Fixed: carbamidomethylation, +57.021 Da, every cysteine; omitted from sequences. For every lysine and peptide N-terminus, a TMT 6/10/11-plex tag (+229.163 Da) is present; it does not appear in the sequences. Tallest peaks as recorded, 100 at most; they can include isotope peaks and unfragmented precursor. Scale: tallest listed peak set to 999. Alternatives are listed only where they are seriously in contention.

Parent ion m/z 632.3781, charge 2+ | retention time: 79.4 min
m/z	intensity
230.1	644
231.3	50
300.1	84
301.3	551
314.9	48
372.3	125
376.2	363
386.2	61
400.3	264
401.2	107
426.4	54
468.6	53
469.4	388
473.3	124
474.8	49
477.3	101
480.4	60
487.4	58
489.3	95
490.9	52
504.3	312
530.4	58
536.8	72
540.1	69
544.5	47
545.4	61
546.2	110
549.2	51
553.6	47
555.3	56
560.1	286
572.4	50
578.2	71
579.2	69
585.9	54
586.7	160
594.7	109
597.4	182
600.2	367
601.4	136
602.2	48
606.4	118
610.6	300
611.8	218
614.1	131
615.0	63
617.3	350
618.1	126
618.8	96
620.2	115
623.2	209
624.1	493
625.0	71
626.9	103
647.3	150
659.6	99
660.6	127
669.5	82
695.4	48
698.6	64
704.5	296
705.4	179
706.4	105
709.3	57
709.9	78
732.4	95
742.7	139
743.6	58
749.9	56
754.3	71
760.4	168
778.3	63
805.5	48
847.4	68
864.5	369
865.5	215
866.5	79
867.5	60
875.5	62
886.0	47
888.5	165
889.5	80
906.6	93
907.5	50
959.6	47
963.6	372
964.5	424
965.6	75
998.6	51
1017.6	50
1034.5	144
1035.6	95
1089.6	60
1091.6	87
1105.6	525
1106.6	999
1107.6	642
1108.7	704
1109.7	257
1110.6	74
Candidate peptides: {"AVCSLQK": "99%"}
Modifications: only the fixed ones
Calculated mass: 1262.7422 Da
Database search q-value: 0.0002
Source protein: Protein TASOR 2 (TASOR2, Q5VWN6)
Protein positions: 1137-1143
Taxon: Homo sapiens
Peaks accounted for: 301.3 -> b1 | 963.6 -> y6 | 864.5 -> y5 | 376.2 -> y1 | 617.3 -> y3 | 504.3 -> y2 | 704.5 -> y4 | 560.1 -> b3 | 400.3 -> b2 | 865.5 -> y5 isotope | 623.2 -> precursor-H2O 2+ | 760.4 -> b5 | 888.5 -> b6 | 647.3 -> b4 | 618.1 -> y3 isotope | 372.3 -> a2 | 889.5 -> b6 isotope | 847.4 -> y5-NH3 | 487.4 -> y2-NH3

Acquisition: Derived from Homo sapiens. The peptides result from digestion with trypsin. Acquisition: CID on Orbitrap Fusion. Low-resolution MS/MS; allow 0.5 m/z on fragment masses.